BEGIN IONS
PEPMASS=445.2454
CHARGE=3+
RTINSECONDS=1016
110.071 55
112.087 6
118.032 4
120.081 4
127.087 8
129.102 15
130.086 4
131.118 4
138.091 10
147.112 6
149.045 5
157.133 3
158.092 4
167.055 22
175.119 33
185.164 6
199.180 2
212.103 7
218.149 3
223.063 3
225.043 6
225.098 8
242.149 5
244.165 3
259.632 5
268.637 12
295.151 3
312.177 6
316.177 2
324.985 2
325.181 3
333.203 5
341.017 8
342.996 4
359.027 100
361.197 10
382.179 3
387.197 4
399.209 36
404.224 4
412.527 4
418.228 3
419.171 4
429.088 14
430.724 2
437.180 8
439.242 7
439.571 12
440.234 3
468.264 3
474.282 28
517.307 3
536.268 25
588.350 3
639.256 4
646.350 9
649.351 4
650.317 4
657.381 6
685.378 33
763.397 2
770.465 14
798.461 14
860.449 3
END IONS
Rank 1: (cam)-RFLPNLHSHR [0.70]
Neutral mass: 1332.714 Da
Matched peaks: y1 +R 175.12; y2 +H 312.18; y3 +S 399.21; y4 +H 536.27; y4^2 268.64; y5 +L 649.35; y5^2 325.18; y6 +N 763.40; y7 +P 860.45; y7^2 430.72; b2 +(cam)-RF 361.20; b3 +L 474.28; b5 +PN 685.38; b6 +L 798.46; b7^2 +H 468.26; y1-17 158.09; y2-17 295.15; y3-17 382.18; y4-18^2 259.63; y5-18^2 316.18; a2 333.20; a5 657.38; a6 770.47; precursor-18^3 439.24; precursor-17^3 439.57; int(PN) 212.10; int(HS) 225.10; immonium H 110.07; immonium R-17 112.09; immonium F 120.08

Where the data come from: Sample conditions: method: data-dependent acquisition. Protease: trypsin. The technique used to fragment the peptides was HCD.